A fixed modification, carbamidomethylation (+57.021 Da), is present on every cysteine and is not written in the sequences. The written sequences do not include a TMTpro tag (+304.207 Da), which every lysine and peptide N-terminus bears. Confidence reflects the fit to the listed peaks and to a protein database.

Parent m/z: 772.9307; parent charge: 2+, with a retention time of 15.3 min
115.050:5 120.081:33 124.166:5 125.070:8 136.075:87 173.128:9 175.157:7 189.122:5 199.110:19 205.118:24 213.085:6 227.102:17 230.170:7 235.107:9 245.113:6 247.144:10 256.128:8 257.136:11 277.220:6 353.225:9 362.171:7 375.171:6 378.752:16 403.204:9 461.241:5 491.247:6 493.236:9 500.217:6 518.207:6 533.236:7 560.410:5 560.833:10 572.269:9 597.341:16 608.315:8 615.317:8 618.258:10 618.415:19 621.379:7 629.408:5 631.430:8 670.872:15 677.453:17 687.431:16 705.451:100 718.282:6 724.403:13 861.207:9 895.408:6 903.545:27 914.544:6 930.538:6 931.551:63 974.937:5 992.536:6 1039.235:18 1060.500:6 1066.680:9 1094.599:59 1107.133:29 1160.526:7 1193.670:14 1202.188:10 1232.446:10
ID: ISLSPEYVFSV
Match confidence: secure, 99%
Formula: C67[13C]7H114N12[15N]2O21
Theoretical neutral mass: 1543.8459 Da
Bonds covered: 6 of 10
Organism: Homo sapiens
Order not fixed by the main ion series: I1-L3, P5-E6, S10-V11
Fragment ions:
| m/z | ion |
|---|---|
| 205.118 | y2 |
| 618.415 | b3 |
| 705.451 | b4 |
| 931.551 | b6 |
| 1094.599 | b7 |
| 1193.670 | b8 |
| 687.431 | b4-H2O |
| 677.453 | a4 |
| 903.545 | a6 |
| 227.102 | internal PE |
| 235.107 | internal FS |
| 247.144 | internal VF |
| 120.081 | imm. F |
| 136.075 | imm. Y |

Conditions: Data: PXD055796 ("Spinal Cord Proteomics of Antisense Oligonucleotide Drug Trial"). The sample was taken from Homo sapiens. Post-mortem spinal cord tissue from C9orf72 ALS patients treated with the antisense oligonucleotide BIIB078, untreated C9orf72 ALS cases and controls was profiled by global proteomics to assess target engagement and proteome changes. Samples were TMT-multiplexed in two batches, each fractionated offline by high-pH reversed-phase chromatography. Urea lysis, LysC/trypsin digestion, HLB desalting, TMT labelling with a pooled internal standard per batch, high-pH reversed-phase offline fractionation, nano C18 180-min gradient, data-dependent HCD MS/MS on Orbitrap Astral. Experimental condition: run type: fraction series; material: spinal cord tissue; extract: high-pH reversed-phase peptide fraction; fraction: 06. Protease for the digest: trypsin. The spectra come from Orbitrap Astral, and fragmentation was by HCD.